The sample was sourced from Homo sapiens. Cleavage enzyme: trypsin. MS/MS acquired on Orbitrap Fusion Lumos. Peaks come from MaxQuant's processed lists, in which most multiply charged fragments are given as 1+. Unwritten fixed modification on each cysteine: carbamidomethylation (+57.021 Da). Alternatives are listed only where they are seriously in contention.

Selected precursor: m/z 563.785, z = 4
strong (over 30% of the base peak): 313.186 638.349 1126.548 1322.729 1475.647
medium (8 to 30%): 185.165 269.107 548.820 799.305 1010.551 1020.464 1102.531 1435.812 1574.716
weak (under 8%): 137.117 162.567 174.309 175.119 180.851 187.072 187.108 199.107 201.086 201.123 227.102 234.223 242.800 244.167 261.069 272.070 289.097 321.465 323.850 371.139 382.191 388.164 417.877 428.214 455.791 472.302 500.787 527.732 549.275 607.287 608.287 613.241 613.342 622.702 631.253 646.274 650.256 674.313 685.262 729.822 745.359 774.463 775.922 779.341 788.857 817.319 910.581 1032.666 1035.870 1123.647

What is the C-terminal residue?
Arginine [R].

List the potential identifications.
QCVENADLPEGEK[+8.0142]K[+8.0142]PIDQR[+10.0083] [99%]

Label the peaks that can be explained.
187.072 is int. AD; 199.107 is int. PE-CO; 227.102 is int. PE; 272.070 is b2-NH3; 289.097 is b2; 313.186 is y2; 371.139 is b3-NH3; 388.164 is b3; 428.214 is y3; 455.791 is y7^2; 548.820 is y9^2; 549.275 is int. PEGEK[+8.0142]; 613.241 is b5-H2O; 613.342 is y10^2; 631.253 is b5; 638.349 is y5; 685.262 is b6-NH3; 774.463 is y6; 775.922 is y13^2; 799.305 is b7-H2O; 817.319 is b7; 910.581 is y7; 1322.729 is y11; 1435.812 is y12

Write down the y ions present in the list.
y2, y3, y5, y6, y7, y9, y10, y11, y12 and y13.

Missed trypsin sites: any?
There are none.

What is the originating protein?
26S proteasome non-ATPase regulatory subunit 1 (PSMD1, Q99460), residues 111 to 129.